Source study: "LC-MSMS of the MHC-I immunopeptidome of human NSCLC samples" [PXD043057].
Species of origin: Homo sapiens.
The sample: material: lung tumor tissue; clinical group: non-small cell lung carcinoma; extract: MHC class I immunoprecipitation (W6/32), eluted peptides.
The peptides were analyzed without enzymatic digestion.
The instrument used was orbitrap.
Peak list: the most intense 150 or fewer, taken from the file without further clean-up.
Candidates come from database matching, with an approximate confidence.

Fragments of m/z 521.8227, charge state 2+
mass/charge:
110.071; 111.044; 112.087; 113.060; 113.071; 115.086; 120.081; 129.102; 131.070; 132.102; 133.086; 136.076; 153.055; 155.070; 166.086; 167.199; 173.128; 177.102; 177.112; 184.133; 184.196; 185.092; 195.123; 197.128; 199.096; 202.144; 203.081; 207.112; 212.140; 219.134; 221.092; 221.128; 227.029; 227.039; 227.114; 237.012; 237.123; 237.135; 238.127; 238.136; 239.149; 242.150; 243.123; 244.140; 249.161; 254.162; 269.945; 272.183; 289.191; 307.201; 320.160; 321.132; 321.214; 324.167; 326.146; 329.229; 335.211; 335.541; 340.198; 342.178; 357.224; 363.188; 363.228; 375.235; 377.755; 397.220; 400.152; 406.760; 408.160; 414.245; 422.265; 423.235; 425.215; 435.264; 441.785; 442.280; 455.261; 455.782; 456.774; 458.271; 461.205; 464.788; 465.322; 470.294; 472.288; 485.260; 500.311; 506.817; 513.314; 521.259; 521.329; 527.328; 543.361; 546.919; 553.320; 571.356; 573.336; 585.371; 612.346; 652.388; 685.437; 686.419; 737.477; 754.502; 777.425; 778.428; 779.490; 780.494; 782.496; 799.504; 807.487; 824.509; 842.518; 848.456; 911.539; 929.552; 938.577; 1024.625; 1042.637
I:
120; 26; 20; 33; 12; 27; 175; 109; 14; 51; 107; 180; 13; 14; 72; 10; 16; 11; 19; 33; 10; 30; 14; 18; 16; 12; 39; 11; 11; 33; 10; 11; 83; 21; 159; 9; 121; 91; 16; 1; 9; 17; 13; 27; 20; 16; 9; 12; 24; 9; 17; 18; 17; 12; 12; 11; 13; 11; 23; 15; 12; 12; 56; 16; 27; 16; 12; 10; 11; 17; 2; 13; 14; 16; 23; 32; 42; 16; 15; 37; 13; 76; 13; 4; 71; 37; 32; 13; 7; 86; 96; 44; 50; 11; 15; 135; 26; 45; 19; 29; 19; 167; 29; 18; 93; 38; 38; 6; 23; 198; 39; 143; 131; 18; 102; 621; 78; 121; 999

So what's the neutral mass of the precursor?
1041.631 Da, obtained as 2 × (m/z − 1.00728).

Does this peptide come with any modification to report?
Negative.

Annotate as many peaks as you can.
mz,ion
112.087,Imm-R-NH3
132.102,y1
219.134,y2
221.128,b4-NH3^2
227.114,b2-NH3
244.140,b2
329.229,a3
340.198,b3-NH3
357.224,b3
375.235,y3
455.261,y4-NH3
458.271,b4
472.288,y4
543.361,a5
571.356,b5
585.371,y5
686.419,y6
799.504,y7
807.487,b7-NH3
824.509,b7
911.539,b8
938.577,y8-NH3
1042.637,parent

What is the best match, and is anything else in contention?
SRLTLPRSL (confidence 0.99)